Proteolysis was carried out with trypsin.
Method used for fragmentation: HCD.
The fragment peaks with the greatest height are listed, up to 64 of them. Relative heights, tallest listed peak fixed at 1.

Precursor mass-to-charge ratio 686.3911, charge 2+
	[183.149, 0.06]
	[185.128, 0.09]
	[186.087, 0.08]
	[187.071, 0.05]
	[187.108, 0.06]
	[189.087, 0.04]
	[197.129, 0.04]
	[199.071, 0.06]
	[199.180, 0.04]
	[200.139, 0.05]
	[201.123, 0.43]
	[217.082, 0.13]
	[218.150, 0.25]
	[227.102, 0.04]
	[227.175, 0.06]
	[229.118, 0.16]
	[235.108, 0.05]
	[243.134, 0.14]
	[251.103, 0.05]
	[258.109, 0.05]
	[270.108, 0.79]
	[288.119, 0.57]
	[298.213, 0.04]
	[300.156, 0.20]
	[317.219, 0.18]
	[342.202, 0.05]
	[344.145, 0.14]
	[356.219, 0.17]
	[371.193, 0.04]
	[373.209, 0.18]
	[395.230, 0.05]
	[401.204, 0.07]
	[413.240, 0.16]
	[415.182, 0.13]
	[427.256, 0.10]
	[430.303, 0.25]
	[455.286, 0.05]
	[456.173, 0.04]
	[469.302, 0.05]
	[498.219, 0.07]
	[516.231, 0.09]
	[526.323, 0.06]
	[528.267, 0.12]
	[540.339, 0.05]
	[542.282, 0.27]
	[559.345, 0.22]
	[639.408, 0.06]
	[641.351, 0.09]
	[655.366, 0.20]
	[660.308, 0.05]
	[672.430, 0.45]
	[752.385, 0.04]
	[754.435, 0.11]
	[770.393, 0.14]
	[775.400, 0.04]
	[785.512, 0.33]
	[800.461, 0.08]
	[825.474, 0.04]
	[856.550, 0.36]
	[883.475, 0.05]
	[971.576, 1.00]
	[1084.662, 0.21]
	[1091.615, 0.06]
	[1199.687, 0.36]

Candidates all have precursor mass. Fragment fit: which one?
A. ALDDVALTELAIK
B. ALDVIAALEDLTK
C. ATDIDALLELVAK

Option: C; peptide: ATDIDALLELVAK. The counts of b and y ions that match are 3 for A, 2 for B and 13 for C.

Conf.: firm, 99%
Fragment assignments: 971.576 y9, 270.108 b3-18, 288.119 b3, 672.430 y6, 201.123 y2-17, 856.550 y8, 1199.687 y11, 785.512 y7, 218.150 y2, 430.303 y4, 559.345 y5, 1084.662 y10, 300.156 IDA internal, 373.209 a4, 317.219 y3, 356.219 LLE internal, 413.240 IDAL internal, 229.118 DI internal, 344.145 DID internal, 243.134 LE internal, 217.082 TD internal, 415.182 DIDA internal, 427.256 ALLE internal, 516.231 b5, 185.128 AL internal, 498.219 b5-18, 401.204 b4, 227.175 LL internal, 199.071 TD-18 internal, 342.202 ELV internal, 455.286 LELV internal, 187.071 DA internal, 200.139 y2-18, 469.302 LLEL internal, 189.087 TD-28 internal, 199.180 LL-28 internal, 298.213 ALL internal